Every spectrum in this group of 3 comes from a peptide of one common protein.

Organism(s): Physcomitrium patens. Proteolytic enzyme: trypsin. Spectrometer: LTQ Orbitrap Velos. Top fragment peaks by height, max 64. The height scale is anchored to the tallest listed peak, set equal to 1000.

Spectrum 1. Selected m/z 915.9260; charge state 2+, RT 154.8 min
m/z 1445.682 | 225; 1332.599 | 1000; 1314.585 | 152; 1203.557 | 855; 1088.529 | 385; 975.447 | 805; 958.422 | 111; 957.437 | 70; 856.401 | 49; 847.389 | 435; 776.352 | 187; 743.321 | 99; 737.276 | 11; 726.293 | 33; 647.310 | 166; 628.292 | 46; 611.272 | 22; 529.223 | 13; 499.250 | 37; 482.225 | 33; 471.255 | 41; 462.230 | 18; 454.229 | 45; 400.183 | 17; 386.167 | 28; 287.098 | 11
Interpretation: VGDNLEDIQAEGQESAR
Probability correct: 0.99
Peaks accounted for:
  462.230 y4
  647.310 y6
  776.352 y7
  847.389 y8
  975.447 y9
  1088.529 y10
  1203.557 y11
  1332.599 y12
  1445.682 y13
  386.167 b4
  499.250 b5
  628.292 b6
  743.321 b7
  856.401 b8
  957.437 y9-H2O
  958.422 y9-NH3
  1314.585 y12-H2O
  482.225 b5-NH3
  611.272 b6-NH3
  726.293 b7-NH3
  471.255 a5
  287.098 int GDN
  400.183 int GDNL

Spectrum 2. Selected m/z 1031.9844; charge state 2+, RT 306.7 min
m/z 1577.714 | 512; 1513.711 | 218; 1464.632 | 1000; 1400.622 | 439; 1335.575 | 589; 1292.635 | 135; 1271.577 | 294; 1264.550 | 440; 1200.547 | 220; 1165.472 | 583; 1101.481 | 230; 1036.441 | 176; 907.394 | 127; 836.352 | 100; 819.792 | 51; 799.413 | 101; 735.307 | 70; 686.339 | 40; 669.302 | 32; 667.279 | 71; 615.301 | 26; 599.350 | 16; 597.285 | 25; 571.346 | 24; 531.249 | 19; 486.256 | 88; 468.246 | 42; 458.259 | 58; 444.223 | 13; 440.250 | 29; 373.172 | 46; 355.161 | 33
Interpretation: LGDSLIEAVEEATGM[Oxidation]SGPDR
Probability correct: 0.99
Peaks accounted for:
  444.223 y4
  531.249 y5
  735.307 y7
  836.352 y8
  907.394 y9
  1036.441 y10
  1165.472 y11
  1264.550 y12
  1335.575 y13
  1464.632 y14
  1577.714 y15
  373.172 b4
  486.256 b5
  599.350 b6
  799.413 b8
  1101.481 y11-CH4SO
  1200.547 y12-CH4SO
  1400.622 y14-CH4SO
  1513.711 y15-CH4SO
  355.161 b4-H2O
  468.246 b5-H2O
  458.259 a5
  571.346 a6

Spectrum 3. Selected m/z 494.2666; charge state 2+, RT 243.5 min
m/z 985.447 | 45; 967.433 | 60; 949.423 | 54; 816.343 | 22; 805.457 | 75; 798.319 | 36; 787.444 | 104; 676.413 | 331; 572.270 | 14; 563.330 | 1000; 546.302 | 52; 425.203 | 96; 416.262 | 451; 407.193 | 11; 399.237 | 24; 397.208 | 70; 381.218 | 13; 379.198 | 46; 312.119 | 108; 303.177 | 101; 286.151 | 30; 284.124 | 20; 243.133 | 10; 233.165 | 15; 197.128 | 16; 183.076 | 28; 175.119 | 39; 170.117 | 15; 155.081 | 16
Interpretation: [Gln->pyro-Glu]-QAELFLQR
Probability correct: 0.99
Peaks accounted for:
  175.119 y1
  303.177 y2
  416.262 y3
  563.330 y4
  676.413 y5
  805.457 y6
  183.076 b2
  312.119 b3
  425.203 b4
  572.270 b5
  286.151 y2-NH3
  399.237 y3-NH3
  546.302 y4-NH3
  787.444 y6-H2O
  407.193 b4-H2O
  155.081 a2
  284.124 a3
  397.208 a4
  243.133 int EL

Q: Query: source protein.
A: NAD(P)-binding domain-containing protein (LOC112292593, A0A7I4F661).

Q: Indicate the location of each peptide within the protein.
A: VGDNLEDIQAEGQESAR (180-196), LGDSLIEAVEEATGMSGPDR (377-396), QAELFLQR (590-597).

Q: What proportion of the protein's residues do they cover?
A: A total of 45 of 676 residues (7%).